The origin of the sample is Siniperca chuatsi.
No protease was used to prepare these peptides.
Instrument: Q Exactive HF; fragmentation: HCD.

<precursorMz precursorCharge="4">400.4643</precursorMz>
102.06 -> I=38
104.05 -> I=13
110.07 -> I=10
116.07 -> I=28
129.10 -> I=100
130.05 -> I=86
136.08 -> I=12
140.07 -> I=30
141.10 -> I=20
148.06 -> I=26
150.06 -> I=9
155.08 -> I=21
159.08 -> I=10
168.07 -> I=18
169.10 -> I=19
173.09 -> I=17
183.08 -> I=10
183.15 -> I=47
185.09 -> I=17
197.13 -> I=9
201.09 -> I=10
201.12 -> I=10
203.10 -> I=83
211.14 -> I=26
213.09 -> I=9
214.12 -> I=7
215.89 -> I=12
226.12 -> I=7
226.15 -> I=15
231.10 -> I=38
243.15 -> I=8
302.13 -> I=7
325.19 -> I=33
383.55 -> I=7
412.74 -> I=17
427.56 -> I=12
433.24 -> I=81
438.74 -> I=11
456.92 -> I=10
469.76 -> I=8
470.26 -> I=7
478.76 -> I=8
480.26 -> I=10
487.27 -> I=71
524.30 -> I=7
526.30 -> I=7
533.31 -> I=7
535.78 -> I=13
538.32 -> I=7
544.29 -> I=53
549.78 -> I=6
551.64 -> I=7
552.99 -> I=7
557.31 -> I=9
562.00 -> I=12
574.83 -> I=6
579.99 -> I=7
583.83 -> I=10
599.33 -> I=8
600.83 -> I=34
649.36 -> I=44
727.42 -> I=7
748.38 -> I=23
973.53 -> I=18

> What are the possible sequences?
TEAPLNPKANREKM
Reliability: 0.99

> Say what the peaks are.
a2: 203.10
y11^3: 433.24
y8^2: 487.27
y9^2: 544.29
y11^2: 649.36
b2: 231.10
immonium E: 102.06
y10^2: 600.83
int PLN: 325.19
y6: 748.38
y8: 973.53
immonium M: 104.05
y9-NH3^2: 535.78
y7^2: 438.74
y12^3: 456.92
y1: 150.06
b2-H2O: 213.09
y8-NH3^2: 478.76
b3: 302.13

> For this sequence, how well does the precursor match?
Computed m/z 400.4634, giving +2.2 ppm error.

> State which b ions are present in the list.
b2 and b3.

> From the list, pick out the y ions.
y1, y6, y7, y8, y9, y10, y11 and y12.